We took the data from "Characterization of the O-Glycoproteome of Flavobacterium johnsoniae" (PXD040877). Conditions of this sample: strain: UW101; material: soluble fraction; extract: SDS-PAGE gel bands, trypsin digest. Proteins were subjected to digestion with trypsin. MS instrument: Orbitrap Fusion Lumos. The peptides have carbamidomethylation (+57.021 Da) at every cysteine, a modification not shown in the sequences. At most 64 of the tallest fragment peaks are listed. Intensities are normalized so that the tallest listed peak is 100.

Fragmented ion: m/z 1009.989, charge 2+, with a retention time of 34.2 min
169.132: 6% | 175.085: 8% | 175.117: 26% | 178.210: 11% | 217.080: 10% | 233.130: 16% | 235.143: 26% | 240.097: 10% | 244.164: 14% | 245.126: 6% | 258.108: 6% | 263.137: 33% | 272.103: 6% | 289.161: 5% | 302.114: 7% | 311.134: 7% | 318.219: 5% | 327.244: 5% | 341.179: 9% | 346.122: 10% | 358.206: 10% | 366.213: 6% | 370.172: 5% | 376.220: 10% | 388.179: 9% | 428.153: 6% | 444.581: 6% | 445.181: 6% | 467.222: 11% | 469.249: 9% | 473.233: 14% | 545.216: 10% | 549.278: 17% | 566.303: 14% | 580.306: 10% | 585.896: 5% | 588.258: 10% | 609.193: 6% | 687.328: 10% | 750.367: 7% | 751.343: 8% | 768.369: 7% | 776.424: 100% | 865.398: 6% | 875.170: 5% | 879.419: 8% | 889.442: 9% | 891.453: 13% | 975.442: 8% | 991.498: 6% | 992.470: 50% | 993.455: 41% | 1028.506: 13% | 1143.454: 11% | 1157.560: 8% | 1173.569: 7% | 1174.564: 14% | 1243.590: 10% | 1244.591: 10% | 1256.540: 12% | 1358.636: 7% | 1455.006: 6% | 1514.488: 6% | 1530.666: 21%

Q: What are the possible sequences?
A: YVLLGDDSQHDPVLYER, 99%

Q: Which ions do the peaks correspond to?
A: 175.117 y1, 467.222 y3, 580.306 y4, 776.424 y6, 891.453 y7, 1028.506 y8, 1243.590 y10, 1358.636 y11, 1530.666 y13, 263.137 b2, 376.220 b3, 245.126 b2-H2O, 358.206 b3-H2O, 768.369 b14-NH3++, 235.143 a2, 1244.591 y10 13C

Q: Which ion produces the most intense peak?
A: The peak at m/z 776.424 belongs to y6, i.e. the last 6 residues (PVLYER), charge 1+.

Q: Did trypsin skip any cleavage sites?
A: Zero missed sites.

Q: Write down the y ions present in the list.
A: y1, y3, y4, y6, y7, y8, y10, y11 and y13.